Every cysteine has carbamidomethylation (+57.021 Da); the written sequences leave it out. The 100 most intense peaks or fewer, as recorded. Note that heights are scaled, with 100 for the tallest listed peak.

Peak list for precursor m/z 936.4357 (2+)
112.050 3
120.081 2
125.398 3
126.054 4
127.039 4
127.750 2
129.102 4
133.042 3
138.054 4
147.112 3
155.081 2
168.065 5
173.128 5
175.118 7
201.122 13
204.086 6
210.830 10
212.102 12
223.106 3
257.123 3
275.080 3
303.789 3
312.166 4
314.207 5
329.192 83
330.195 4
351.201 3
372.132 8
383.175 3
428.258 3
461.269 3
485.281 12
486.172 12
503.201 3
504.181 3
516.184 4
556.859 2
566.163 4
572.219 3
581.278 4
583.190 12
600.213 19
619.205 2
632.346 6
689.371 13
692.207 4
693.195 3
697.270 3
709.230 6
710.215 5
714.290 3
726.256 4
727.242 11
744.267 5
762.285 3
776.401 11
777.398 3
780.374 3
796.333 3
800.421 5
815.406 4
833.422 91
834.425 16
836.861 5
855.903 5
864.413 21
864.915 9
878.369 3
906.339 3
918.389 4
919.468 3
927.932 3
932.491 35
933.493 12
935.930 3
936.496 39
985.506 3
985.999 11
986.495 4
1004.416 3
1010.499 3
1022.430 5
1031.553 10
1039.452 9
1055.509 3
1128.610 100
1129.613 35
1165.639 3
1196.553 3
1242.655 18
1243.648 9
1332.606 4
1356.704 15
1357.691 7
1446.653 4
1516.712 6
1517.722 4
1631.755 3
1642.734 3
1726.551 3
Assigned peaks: [(175.118, "y1"), (329.192, "y3"), (428.258, "y4"), (485.281, "y5"), (632.346, "y6"), (689.371, "y7"), (776.401, "y8"), (833.422, "y9"), (932.491, "y10"), (1031.553, "y11"), (1128.610, "y12"), (1242.655, "y13"), (1356.704, "y14"), (1516.712, "y15"), (864.413, "y17^2"), (516.184, "b5"), (744.267, "b7"), (1039.452, "b10"), (312.166, "y3-NH3"), (815.406, "y9-H2O"), (855.903, "y17-NH3^2"), (726.256, "b7-H2O"), (727.242, "b7-NH3"), (1022.430, "b10-NH3"), (927.932, "precursor-NH3^2"), (155.081, "internal PG"), (212.102, "internal PN"), (275.080, "internal NC"), (372.132, "internal PNC"), (486.172, "internal PNCN"), (600.213, "internal PNCNN"), (697.270, "internal PNCNNP"), (120.081, "imm. F"), (133.042, "imm. C(cam)"), (330.195, "y3 isotope"), (777.398, "y8 isotope"), (834.425, "y9 isotope"), (864.915, "y17^2 isotope"), (933.493, "y10 isotope"), (1129.613, "y12 isotope"), (1243.648, "y13 isotope"), (1517.722, "y15 isotope")]
Sequences that fit:
* GSPNCNNPVVGSGFGVPGR - 0.90
Modified residues: only the fixed ones; Formula: C78H122N26O26S; Calculated mass: 1870.8744 Da; Cleavages seen: 15 of 18; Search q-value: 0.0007; Protein: Neurogenic locus notch homolog protein 1-like isoform X1 (LOC116305499, A0A6P8IW82); Residues: 998-1016; Observed mass: 1870.857 Da; Residues the ladder does not order: G1-S2, P3-N4, P17-G18

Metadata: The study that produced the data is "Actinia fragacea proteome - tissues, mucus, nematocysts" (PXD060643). The sample analysed here came from Actinia fragacea. Conditions of this sample: extract: SDT buffer protein extract, trypsin digest. Cleaved with trypsin. Instrument = Q Exactive HF; fragmentation = HCD.